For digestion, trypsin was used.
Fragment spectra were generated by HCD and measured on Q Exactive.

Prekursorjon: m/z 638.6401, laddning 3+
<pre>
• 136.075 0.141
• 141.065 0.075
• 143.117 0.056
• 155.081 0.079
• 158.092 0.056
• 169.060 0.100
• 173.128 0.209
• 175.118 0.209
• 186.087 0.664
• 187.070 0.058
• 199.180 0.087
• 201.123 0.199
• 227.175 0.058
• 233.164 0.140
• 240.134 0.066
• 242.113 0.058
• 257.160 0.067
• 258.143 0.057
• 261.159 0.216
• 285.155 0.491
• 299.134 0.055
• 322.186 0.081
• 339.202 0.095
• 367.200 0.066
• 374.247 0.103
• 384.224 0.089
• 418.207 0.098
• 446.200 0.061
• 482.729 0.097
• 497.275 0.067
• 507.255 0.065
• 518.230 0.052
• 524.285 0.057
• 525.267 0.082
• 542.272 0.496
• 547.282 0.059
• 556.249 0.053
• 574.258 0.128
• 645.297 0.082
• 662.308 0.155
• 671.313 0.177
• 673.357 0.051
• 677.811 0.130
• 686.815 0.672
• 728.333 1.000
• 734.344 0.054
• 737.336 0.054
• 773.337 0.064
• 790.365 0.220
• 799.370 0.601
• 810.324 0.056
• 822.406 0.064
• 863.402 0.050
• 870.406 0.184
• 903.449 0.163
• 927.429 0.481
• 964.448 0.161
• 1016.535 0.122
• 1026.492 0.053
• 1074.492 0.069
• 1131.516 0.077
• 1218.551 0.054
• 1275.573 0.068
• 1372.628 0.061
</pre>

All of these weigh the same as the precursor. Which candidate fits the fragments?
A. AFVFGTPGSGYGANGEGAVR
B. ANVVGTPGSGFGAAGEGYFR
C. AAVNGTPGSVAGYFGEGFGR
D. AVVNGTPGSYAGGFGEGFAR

Best fit: B
Matched ions (b and y): 1 for A, 17 for B, 1 for C and 8 for D.

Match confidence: near certain, 99%
Interpreted peaks:
y1 +R: 175.118
y2 +F: 322.186
y4 +GY: 542.272
y5 +E: 671.313
y6 +G: 728.333
y7 +A: 799.370
y8 +A: 870.406
y9 +G: 927.429
y10 +F: 1074.492
y11 +G: 1131.516
y12 +S: 1218.551
y13 +G: 1275.573
y14²⁺ +P: 686.815
y15²⁺ +T: 737.336
b2 +AN: 186.087
b3 +V: 285.155
b4 +V: 384.224
y14-H2O²⁺: 677.811
b2-NH3: 169.060
b4-NH3: 367.200
b6-H2O: 524.285
b6-NH3: 525.267
b10-H2O: 822.406
b12-H2O: 1026.492
a2: 158.092
a3: 257.160
int PG: 155.081
int GE: 187.070
int VGT-H2O: 240.134
int PGS: 242.113
int VGT: 258.143
int PGSG: 299.134
int PGSGF: 446.200
Y immonium: 136.075